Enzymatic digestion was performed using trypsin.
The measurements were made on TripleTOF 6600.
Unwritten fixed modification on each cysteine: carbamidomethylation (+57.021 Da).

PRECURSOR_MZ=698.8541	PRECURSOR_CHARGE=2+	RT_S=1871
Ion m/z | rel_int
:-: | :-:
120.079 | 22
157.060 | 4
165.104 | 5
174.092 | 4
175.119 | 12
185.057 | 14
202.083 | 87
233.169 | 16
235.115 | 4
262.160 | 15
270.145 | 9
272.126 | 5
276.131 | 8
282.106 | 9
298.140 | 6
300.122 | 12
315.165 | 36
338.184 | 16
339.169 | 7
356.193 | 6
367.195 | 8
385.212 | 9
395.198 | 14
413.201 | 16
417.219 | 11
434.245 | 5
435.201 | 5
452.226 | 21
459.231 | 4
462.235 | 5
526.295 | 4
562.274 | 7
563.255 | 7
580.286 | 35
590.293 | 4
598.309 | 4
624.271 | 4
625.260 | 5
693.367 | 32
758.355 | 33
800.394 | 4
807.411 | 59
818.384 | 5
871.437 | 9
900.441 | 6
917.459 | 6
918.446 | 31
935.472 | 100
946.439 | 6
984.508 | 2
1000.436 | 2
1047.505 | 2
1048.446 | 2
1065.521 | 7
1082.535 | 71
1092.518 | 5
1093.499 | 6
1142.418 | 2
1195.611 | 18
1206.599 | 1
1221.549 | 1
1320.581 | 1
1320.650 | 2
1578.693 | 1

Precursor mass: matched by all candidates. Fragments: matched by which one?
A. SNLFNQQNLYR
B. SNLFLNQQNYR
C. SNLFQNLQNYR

Chosen: C (SNLFQNLQNYR).

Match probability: 99%
Marked peaks:
y1: 175.119
y2: 338.184
y3: 452.226
y4: 580.286
y5: 693.367
y6: 807.411
y7: 935.472
y8: 1082.535
y9: 1195.611
y9++: 598.309
b2: 202.083
b3: 315.165
b4: 462.235
b5: 590.293
y3-NH3: 435.201
y4-H2O: 562.274
y4-NH3: 563.255
y7-NH3: 918.446
y8-NH3: 1065.521
b2-NH3: 185.057
b3-NH3: 298.140
b7-NH3: 800.394
internal-QNL: 356.193
F immonium: 120.079